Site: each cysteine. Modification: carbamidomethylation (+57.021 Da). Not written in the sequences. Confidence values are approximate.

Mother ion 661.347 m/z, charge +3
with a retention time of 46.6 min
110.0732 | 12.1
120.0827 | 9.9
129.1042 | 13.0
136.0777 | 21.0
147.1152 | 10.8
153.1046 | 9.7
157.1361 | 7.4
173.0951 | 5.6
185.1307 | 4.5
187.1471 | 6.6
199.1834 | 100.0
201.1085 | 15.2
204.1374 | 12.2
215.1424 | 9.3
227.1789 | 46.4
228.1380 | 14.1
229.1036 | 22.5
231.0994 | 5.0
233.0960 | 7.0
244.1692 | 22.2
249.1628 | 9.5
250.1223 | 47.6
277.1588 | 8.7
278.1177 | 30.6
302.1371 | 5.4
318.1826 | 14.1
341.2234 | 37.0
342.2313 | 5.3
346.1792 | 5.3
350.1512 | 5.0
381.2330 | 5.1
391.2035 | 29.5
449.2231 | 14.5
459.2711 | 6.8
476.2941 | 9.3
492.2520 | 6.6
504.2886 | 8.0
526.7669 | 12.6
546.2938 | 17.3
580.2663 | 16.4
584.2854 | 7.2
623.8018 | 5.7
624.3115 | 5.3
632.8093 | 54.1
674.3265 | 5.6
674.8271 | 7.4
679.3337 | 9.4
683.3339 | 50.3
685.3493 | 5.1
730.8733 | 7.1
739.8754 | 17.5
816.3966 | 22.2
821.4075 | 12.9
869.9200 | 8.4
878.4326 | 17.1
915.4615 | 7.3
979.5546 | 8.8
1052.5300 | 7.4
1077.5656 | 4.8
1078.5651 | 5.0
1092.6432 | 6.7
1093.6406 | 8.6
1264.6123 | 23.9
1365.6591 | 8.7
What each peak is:
ion	m/z
y(1) +K	147.1152
y(2) +G	204.1374
y(3) +N	318.1826
y(4) +M	449.2231
y(5) +M	580.2663
y(6) +V	679.3337
y(7) +H	816.3966
y(8) +V	915.4615
y(9) +H	1052.5300
y(9)(2+)	526.7669
y(10)(2+) +D	584.2854
y(11) +P	1264.6123
y(11)(2+)	632.8093
y(12) +T	1365.6591
y(12)(2+)	683.3339
y(13)(2+) +I	739.8754
y(14)(2+) +Y	821.4075
y(15)(2+) +N	878.4326
b(2) +LL	227.1789
b(3) +N	341.2234
b(4) +Y	504.2886
y(1)-H2O	129.1042
y(11)-H2O(2+)	623.8018
y(12)-H2O(2+)	674.3265
y(13)-H2O(2+)	730.8733
y(15)-NH3(2+)	869.9200
a(2)	199.1834
a(4)	476.2941
IT-CO internal	187.1471
IT internal	215.1424
LN internal	228.1380
YI-CO internal	249.1628
NY-CO internal	250.1223
YI internal	277.1588
NY internal	278.1177
PDH internal	350.1512
LNY internal	391.2035
NYIT internal	492.2520
PDHVHV internal	685.3493
imm H	110.0732
imm Y	136.0777
y(12)-H2O(2+) iso1	674.8271
Peptide matches:
1) LLNYITPDHVHVMMNGK 0.99
PTMs: none; Elemental formula: C88H140N24O24S2; Bond coverage: 15 of 16; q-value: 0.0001; Protein's organism: Brochothrix thermosphacta; Precursor neutral mass: 1981.019 Da; Order taken from the database: none

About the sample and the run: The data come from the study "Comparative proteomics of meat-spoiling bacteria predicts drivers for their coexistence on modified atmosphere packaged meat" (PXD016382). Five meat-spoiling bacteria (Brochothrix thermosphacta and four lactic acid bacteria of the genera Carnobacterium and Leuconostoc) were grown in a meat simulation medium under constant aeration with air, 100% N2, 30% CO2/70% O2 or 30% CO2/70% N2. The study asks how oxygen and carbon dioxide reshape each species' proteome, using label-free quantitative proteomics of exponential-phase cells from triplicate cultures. Peptides were produced with trypsin as the protease. Setup: Q Exactive HF-X, HCD.